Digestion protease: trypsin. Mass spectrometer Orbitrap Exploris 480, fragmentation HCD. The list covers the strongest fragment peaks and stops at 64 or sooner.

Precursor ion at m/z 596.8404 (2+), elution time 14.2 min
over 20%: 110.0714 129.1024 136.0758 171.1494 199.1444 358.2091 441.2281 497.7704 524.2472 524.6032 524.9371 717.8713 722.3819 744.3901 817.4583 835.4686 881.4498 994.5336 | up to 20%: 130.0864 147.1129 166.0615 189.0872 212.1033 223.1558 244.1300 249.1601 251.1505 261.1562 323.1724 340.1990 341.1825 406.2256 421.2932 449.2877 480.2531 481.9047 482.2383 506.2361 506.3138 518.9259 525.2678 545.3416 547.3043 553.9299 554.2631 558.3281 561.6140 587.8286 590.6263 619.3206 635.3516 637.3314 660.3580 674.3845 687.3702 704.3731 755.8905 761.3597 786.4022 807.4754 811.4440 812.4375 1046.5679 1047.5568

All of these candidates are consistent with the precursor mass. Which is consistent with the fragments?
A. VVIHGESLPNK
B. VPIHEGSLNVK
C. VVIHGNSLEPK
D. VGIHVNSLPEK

Candidate A. The b and y ion matches total 18 for A, 3 for B, 12 for C and 5 for D.

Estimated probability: 0.99
Fragment ions: 110.0714 = imm. H | 129.1024 = y1-18 | 130.0864 = y1-17 | 147.1129 = y1 | 171.1494 = a2 | 199.1444 = b2 | 212.1033 = internal PN | 223.1558 = internal IH-28 | 244.1300 = y2-17 | 251.1505 = internal IH | 261.1562 = y2 | 340.1990 = y3-18 | 341.1825 = y3-17 | 358.2091 = y3 | 421.2932 = a4 | 441.2281 = y8^2 | 449.2877 = b4 | 497.7704 = y9^2 | 506.3138 = b5 | 547.3043 = y10^2 | 558.3281 = y5 | 587.8286 = p-18^2 | 635.3516 = b6 | 687.3702 = y6 | 704.3731 = b7-18 | 722.3819 = b7 | 744.3901 = y7 | 807.4754 = a8 | 817.4583 = b8-18 | 835.4686 = b8 | 881.4498 = y8 | 994.5336 = y9 | 1046.5679 = b10